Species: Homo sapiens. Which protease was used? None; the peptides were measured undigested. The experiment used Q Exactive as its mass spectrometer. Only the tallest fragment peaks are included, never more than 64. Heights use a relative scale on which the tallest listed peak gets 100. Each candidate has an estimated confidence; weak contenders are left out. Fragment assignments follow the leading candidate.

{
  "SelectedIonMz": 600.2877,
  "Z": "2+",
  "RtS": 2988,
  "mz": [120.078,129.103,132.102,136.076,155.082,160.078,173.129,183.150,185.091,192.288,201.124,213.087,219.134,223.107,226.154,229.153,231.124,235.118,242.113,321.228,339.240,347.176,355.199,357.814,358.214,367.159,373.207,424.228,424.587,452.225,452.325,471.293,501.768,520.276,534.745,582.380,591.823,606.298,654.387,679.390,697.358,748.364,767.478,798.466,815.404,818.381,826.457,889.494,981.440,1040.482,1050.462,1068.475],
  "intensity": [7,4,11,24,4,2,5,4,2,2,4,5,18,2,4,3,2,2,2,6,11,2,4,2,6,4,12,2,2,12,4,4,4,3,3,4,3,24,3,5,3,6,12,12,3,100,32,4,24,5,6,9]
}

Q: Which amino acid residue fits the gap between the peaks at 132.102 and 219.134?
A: A difference of 87.032 is observed; it matches serine (S), residue mass 87.032.

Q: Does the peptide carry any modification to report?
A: Yes. What should be reported: cyclisation to pyroglutamate on the N-terminus.

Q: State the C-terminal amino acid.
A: Leucine or isoleucine [L/I].

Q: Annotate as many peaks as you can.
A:
132.10  y1 +L
219.13  y2 +S
452.23  b4
606.30  b6 +PG
818.38  b8 +PD
981.44  b9 +Y
1068.48  b10 +S
534.75  b10++
201.12  y2-H2O
1050.46  b10-H2O
424.23  a4
1040.48  a10
155.08  int(PG)
185.09  int(SP)
213.09  int(PD)
242.11  int(SPG)
367.16  int(PGPD)
136.08  Y immonium

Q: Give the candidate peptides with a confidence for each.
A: (pyro)-QPRSPGPDYSL
Probability: 99%

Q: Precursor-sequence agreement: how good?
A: Error in ppm: -0.8 (calculated m/z 600.2882).

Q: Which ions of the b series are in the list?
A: b4, b6, b8, b9 and b10.

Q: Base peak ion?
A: At m/z 818.381: b8, corresponding to the first 8 residues (QPRSPGPD), charge 1+.